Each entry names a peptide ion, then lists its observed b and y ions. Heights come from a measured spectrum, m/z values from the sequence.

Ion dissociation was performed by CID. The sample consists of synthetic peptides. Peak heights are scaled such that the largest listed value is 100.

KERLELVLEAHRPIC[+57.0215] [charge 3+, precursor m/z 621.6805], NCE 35
179.048 8 y(1)
258.145 2 b(2)
273.147 1 y(4)^2+
292.133 3 y(2)
328.690 4 b(5)^2+
341.676 29 y(5)^2+
377.195 40 y(6)^2+
385.232 11 b(6)^2+
389.185 20 y(3)
414.246 5 b(3)
434.766 35 b(7)^2+
441.716 27 y(7)^2+
491.308 35 b(8)^2+
498.258 38 y(8)^2+
527.330 11 b(4)
545.286 62 y(4)
547.792 27 y(9)^2+
555.830 64 b(9)^2+
591.348 56 b(10)^2+
604.334 42 y(10)^2+
656.373 14 b(5)
659.878 37 b(11)^2+
682.345 97 y(5)
725.398 6 y(12)^2+
737.928 92 b(12)^2+
753.382 64 y(6)
769.457 40 b(6)
786.454 12 b(13)^2+
803.448 21 y(13)^2+
842.996 100 b(14)^2+
867.970 13 y(14)^2+
868.525 60 b(7)
882.425 72 y(7)
981.609 14 b(8)
995.509 23 y(8)
1094.578 2 y(9)
1110.652 15 b(9)
1181.689 11 b(10)
1207.662 1 y(10)
1318.748 1 b(11)
1336.704 1 y(11)

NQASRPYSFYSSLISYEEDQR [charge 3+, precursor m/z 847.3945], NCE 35
243.109 1 b(2)
279.143 1 b(5)^2+
303.178 7 y(2)
314.146 2 b(3)
401.178 3 b(4)
409.201 1 b(7)^2+
418.204 5 y(3)
420.180 1 y(6)^2+
463.696 2 y(7)^2+
520.238 5 y(8)^2+
526.251 3 b(9)^2+
547.247 14 y(4)
557.279 4 b(5)
576.780 3 y(9)^2+
607.783 4 b(10)^2+
620.296 3 y(10)^2+
651.299 10 b(11)^2+
654.332 2 b(6)
676.290 33 y(5)
694.815 9 b(12)^2+
745.344 6 y(12)^2+
751.357 47 b(13)^2+
807.899 100 b(14)^2+
817.395 8 b(7)
818.878 15 y(13)^2+
839.353 36 y(6)
862.394 1 y(14)^2+
904.427 2 b(8)
926.385 76 y(7)
932.947 9 b(16)^2+
943.926 3 y(15)^2+
992.452 3 y(16)^2+
997.468 17 b(17)^2+
1039.469 38 y(8)
1051.496 6 b(9)
1061.990 8 b(18)^2+
1070.503 5 y(17)^2+
1114.019 3 y(18)^2+
1152.553 5 y(9)
1183.532 7 b(20)^2+
1213.567 1 y(20)^2+
1214.559 2 b(10)
1239.585 7 y(10)
1301.591 2 b(11)
1326.617 2 y(11)
1388.623 2 b(12)
1489.681 1 y(12)
1501.707 3 b(13)
1614.791 2 b(14)
1701.823 1 b(15)
1864.886 1 b(16)

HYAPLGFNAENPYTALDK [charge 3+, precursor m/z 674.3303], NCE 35
235.113 1 b(4)^2+
262.140 17 y(2)
274.158 1 y(5)^2+
291.655 1 b(5)^2+
301.130 1 b(2)
320.166 1 b(6)^2+
372.167 6 b(3)
375.224 11 y(3)
393.700 12 b(7)^2+
404.216 17 y(7)^2+
446.261 12 y(4)
450.722 18 b(8)^2+
461.237 14 y(8)^2+
469.219 1 b(4)
486.240 100 b(9)^2+
525.759 7 y(9)^2+
547.309 11 y(5)
550.762 47 b(10)^2+
561.277 12 y(10)^2+
582.303 21 b(5)
607.783 37 b(11)^2+
618.299 15 y(11)^2+
639.325 28 b(6)
656.309 19 b(12)^2+
691.833 4 y(12)^2+
710.372 21 y(6)
720.344 3 y(13)^2+
737.841 12 b(13)^2+
786.393 31 b(7)
788.365 16 b(14)^2+
807.425 65 y(7)
823.884 18 b(15)^2+
825.412 2 y(15)^2+
860.931 1 y(16)^2+
880.426 52 b(16)^2+
900.436 18 b(8)
921.468 63 y(8)
937.939 11 b(17)^2+
942.462 1 y(17)^2+
971.473 11 b(9)
1050.510 32 y(9)
1100.516 9 b(10)
1121.547 10 y(10)
1214.559 6 b(11)
1235.590 4 y(11)

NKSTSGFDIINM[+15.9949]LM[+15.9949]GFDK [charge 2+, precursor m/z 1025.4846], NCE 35
330.177 12 b(3)
409.208 11 y(3)
431.225 15 b(4)
466.230 38 y(4)
475.733 1 b(9)^2+
518.257 15 b(5)
532.275 4 b(10)^2+
575.278 4 b(6)
589.296 5 b(11)^2+
607.301 5 y(10)^2+
613.265 24 y(5)
662.814 8 b(12)^2+
719.356 11 b(13)^2+
722.347 21 b(7)
726.349 26 y(6)
738.349 12 y(12)^2+
792.873 8 b(14)^2+
810.376 9 y(14)^2+
821.384 17 b(15)^2+
837.374 100 b(8)
873.384 20 y(7)
894.918 34 b(16)^2+
950.458 68 b(9)
968.463 31 y(17)^2+
987.427 98 y(8)
1063.542 81 b(10)
1100.511 60 y(9)
1177.585 21 b(11)
1213.596 89 y(10)
1324.620 14 b(12)
1328.622 34 y(11)
1437.704 14 b(13)
1475.691 23 y(12)
1532.712 31 y(13)
1584.740 21 b(14)
1619.744 18 y(14)
1641.761 6 b(15)
1720.792 12 y(15)
1788.829 7 b(16)
1807.824 47 y(16)
1903.856 6 b(17)

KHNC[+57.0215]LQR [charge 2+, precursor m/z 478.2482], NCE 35
175.119 2 y(1)
266.161 2 b(2)
303.178 1 y(2)
327.163 1 b(5)^2+
380.204 1 b(3)
391.192 1 b(6)^2+
414.201 100 y(6)^2+
416.262 1 y(3)
540.235 1 b(4)
576.292 3 y(4)
653.319 1 b(5)
690.335 16 y(5)
781.377 1 b(6)
827.394 9 y(6)

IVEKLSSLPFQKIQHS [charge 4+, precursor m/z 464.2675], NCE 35
186.087 1 y(3)^2+
204.787 1 y(5)^3+
213.160 8 b(2)
243.109 1 y(2)
292.194 1 b(5)^2+
306.677 1 y(5)^2+
328.847 12 y(8)^3+
335.710 1 b(6)^2+
342.202 1 b(3)
366.542 1 y(9)^3+
370.706 1 y(6)^2+
371.167 2 y(3)
379.226 2 b(7)^2+
424.563 1 y(11)^3+
435.768 19 b(8)^2+
444.240 2 y(7)^2+
470.297 1 b(4)
484.251 6 y(4)
484.295 6 b(9)^2+
492.767 26 y(8)^2+
495.301 1 b(13)^3+
504.956 4 y(13)^3+
547.970 100 y(14)^3+
549.309 2 y(9)^2+
580.993 89 y(15)^3+
583.381 4 b(5)
583.673 4 b(15)^3+
592.825 4 y(10)^2+
612.346 4 y(5)
636.341 6 y(11)^2+
670.413 1 b(6)
685.906 1 b(12)^2+
692.883 8 y(12)^2+
740.405 1 y(6)
742.448 1 b(13)^2+
757.445 5 b(7)
806.477 1 b(14)^2+
821.452 1 y(14)^2+
870.529 2 b(8)
887.473 1 y(7)
984.526 1 y(8)
1114.651 1 b(10)
1242.709 1 b(11)

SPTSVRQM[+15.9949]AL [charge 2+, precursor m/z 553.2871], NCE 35
185.092 6 b(2)
203.139 7 y(2)
286.140 6 b(3)
317.671 1 y(5)^2+
350.174 6 y(3)
367.205 1 y(6)^2+
373.172 6 b(4)
378.704 3 b(7)^2+
452.221 74 b(8)^2+
461.245 36 y(8)^2+
472.240 8 b(5)
487.740 100 b(9)^2+
509.771 31 y(9)^2+
628.341 16 b(6)
634.334 49 y(5)
733.403 22 y(6)
756.400 13 b(7)
820.435 36 y(7)
903.435 17 b(8)
921.482 22 y(8)
974.472 4 b(9)
1018.535 1 y(9)

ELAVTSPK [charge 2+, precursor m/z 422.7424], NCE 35
147.113 29 y(1)
216.626 1 y(4)^2+
243.134 3 b(2)
244.166 2 y(2)
266.160 1 y(5)^2+
314.171 1 b(3)
331.198 3 y(3)
358.221 21 y(7)^2+
432.245 23 y(4)
514.287 1 b(5)
531.314 1 y(5)
601.319 100 b(6)
602.351 7 y(6)
698.372 34 b(7)
715.435 1 y(7)